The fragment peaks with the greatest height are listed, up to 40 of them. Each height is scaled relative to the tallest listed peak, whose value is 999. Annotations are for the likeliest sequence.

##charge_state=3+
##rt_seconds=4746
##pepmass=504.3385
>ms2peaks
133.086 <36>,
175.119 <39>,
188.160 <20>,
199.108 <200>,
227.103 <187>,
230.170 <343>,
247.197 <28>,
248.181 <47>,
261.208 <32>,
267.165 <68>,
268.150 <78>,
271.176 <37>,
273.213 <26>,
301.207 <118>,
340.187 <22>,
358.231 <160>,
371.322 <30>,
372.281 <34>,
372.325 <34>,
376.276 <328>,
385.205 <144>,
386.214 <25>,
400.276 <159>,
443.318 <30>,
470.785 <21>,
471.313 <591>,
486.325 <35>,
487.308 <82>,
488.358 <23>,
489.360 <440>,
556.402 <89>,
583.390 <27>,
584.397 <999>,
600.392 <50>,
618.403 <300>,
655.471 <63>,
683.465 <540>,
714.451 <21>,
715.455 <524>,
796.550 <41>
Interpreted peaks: internal PE-CO = 199.108 | internal PE = 227.103 | cleaved tag = 230.170 | a1 = 273.213 | b1 = 301.207 | internal IPE = 340.187 | y4++ = 358.231 | a2 = 372.281 | y1 = 376.276 | b2 = 400.276 | a3 = 443.318 | b3 = 471.313 | y2 = 489.360 | a4 = 556.402 | b4 = 584.397 | y3-H2O = 600.392 | y3 = 618.403 | a5 = 655.471 | b5 = 683.465 | y4 = 715.455 | b6 = 796.550
Plausible peptides:
- [TMT6plex]-AVALVIPELK[TMT6plex] (firm)
PTMs: a TMT 6/10/11-plex tag on the N-terminus and a TMT 6/10/11-plex tag on K10 | Calculated mass: 1509.9900 Da | Precursor mass error: +2.4 ppm | Intensity explained: 86% | Backbone bonds with an ion: 9 of 9 | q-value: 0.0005 | Order not fixed by the main ion series: none

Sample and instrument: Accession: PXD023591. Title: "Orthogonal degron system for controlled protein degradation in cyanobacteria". Taxon: Synechococcus elongatus PCC 7942 = FACHB-805. Sample conditions: strain: PCC 7942; method: TMT labelling, nanoLC-MS/MS Q Exactive HF-X, HCD DDA; mixed conditions: uninduced, 2 h induced, 4 h induced degron system (3 replicates each). Protein cleavage by trypsin.